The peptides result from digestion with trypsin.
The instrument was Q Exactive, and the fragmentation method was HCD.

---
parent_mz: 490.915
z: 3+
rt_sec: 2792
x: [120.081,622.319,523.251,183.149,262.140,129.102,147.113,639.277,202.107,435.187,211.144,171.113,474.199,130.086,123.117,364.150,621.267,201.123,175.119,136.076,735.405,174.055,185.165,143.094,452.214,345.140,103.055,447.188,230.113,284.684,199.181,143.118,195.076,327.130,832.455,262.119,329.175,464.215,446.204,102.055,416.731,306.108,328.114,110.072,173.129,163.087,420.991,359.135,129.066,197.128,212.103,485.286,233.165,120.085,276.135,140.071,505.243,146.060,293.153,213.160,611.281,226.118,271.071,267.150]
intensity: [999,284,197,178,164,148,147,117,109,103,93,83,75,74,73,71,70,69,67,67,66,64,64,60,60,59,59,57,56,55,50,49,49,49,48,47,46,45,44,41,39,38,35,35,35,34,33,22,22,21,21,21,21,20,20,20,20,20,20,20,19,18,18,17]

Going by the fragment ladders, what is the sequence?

Precursor at m/z 490.915 and 3+, hence neutral mass 1469.723 Da.

From a start of water plus a proton (19.018), the y ions read from the C-terminal end:
y1 147.113: +128.095 = K
y2 262.140: +115.027 = D
y3 452.214: +190.074 = W(+3.99)
y4 523.251: +71.037 = A
y5 622.319: +99.068 = V
y6 735.405: +113.086 = L/I
y7 832.455: +97.050 = P
How far from the last y ion to MH+? 638.28 = unidentified residues

Start at 1.007 (a proton) and follow the b series from the N-terminus:
b2 230.113: +229.106 = a gap that could be Q + T
b3 345.140: +115.027 = D
b5 639.277: +294.137 = perhaps F + F

These steps get as far as (229.106 Da)D(294.137 Da)PLVAW[Trp->Kynurenin]DK, leaving the gaps open. L stands for leucine or isoleucine, which have the same mass.

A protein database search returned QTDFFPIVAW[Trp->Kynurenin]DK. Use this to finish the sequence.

- QT: calculated 229.106, observed 229.106
- FF: calculated 294.137, observed 294.137
The whole peptide comes to 1469.719 Da, against 1469.723 measured.

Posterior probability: 90%
Identified fragments: 120.081 = imm. F; 129.102 = y1-H2O; 130.086 = y1-NH3; 143.118 = int. VA-CO; 147.113 = y1; 171.113 = int. VA; 183.149 = int. PI-CO; 185.165 = int. IV-CO; 211.144 = int. PI; 212.103 = b2-H2O; 213.160 = int. IV; 230.113 = b2; 262.119 = int. AW[Trp->Kynurenin]; 262.140 = y2; 306.108 = int. W[Trp->Kynurenin]D; 327.130 = b3-H2O; 328.114 = b3-NH3; 345.140 = b3; 364.150 = int. TDF; 416.731 = y7 2+; 435.187 = y3-NH3; 452.214 = y3; 474.199 = b4-H2O; 505.243 = y4-H2O; 523.251 = y4; 611.281 = a5; 621.267 = b5-H2O; 622.319 = y5; 639.277 = b5; 735.405 = y6; 832.455 = y7